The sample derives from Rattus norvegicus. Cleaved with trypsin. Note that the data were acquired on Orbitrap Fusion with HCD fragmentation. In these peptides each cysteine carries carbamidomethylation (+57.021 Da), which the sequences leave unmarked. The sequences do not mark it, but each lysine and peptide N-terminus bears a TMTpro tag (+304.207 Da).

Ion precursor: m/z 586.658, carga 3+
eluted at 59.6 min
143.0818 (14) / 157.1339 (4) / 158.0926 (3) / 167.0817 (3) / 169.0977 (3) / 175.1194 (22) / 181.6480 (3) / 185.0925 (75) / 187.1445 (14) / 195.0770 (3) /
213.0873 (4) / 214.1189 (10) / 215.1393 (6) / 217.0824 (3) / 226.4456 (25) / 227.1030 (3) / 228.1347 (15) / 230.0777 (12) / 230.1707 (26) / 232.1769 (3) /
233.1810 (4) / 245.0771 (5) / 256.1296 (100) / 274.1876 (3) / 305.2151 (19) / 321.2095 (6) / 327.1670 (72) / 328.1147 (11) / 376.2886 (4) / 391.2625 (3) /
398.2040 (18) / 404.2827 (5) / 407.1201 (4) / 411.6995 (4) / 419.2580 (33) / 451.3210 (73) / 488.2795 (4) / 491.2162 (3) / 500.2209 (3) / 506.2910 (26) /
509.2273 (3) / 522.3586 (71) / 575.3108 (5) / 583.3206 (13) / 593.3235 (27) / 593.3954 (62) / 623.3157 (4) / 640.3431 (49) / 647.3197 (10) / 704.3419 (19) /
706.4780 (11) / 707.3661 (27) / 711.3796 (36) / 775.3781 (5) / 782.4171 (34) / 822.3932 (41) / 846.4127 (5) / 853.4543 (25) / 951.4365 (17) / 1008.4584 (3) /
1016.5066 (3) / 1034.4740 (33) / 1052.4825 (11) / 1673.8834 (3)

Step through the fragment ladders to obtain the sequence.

The precursor m/z of 586.658 at charge 3+ translates to a neutral mass of 1756.952 Da.

The y series is read from the C-terminus and starts from water plus a proton (19.018):
y1 451.3210: +432.3032 = K(+304.21)
y2 522.3586: +71.0376 = A
y3 593.3954: +71.0368 = A
y4 706.4780: +113.0826 = L/I
Gap from the last y ion to MH+: 1051.48 = a stretch that the mass alone does not identify

b-ion series, N-terminus onward, starting at 1.007 (a proton):
b1 419.2580: +418.2507 = N with the terminal +304.21
b2 506.2910: +87.0330 = S
b3 593.3235: +87.0325 = S
b4 707.3661: +114.0426 = N
b5 822.3932: +115.0271 = D
b6 951.4365: +129.0433 = E
b7 1052.4825: +101.0460 = T

It matches NSSNDETIAAK, which is 1756.945 Da by calculation. The ladders do not distinguish L from I.

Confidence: high
Explained peaks:
451.3210 y_1 +K
522.3586 y_2 +A
593.3954 y_3 +A
706.4780 y_4 +I
583.3206 y_8²⁺
419.2580 b_1 +N
506.2910 b_2 +S
593.3235 b_3 +S
707.3661 b_4 +N
822.3932 b_5 +D
951.4365 b_6 +E
1052.4825 b_7 +T
488.2795 b_2-H2O
575.3108 b_3-H2O
1034.4740 b_7-H2O
391.2625 a_1
305.2151 tag ion